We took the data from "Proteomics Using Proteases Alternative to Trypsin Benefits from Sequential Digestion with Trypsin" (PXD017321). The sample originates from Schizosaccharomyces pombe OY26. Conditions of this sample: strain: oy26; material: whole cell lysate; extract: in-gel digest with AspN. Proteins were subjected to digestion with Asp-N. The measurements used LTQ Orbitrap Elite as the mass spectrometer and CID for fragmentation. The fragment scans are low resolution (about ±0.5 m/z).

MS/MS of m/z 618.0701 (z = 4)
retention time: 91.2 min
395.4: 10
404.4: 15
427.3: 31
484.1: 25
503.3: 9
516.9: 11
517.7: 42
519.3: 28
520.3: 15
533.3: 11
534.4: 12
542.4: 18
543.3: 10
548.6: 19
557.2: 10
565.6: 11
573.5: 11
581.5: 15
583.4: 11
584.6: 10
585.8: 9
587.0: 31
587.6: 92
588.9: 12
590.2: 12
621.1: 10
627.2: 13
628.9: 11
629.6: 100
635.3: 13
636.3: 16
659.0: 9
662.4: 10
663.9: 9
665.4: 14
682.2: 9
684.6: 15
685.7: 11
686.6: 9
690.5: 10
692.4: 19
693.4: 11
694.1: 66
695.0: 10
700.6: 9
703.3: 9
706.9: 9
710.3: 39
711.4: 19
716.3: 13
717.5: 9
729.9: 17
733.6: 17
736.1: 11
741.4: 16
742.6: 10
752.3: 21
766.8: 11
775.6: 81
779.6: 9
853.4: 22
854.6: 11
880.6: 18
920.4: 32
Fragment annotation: 404.4 is b8++, 427.3 is y7++, 517.7 is y13+++, 542.4 is b10++, 587.6 is y15+++, 629.6 is y11++, 635.3 is b12++, 694.1 is y12++, 710.3 is b7+, 711.4 is b7+ isotope, 752.3 is b14++, 775.6 is y13++, 853.4 is y7+, 854.6 is y7+ isotope, 880.6 is y15++, 920.4 is b9+
Best match: DGVTHTVPIYEGYALPHAIM(+15.99)RL, probability 99%
Molecular formula: C112H173N29O32S
Error: -0.4 ppm
Bonds covered: 8 of 21
Source protein: Actin (act1, P10989)
Residues: 157-178
Protein's organism: Schizosaccharomyces pombe
Observed mass: 2468.251 Da
Stretches of unproven order: D1-V7, Y13-A14, P16-L22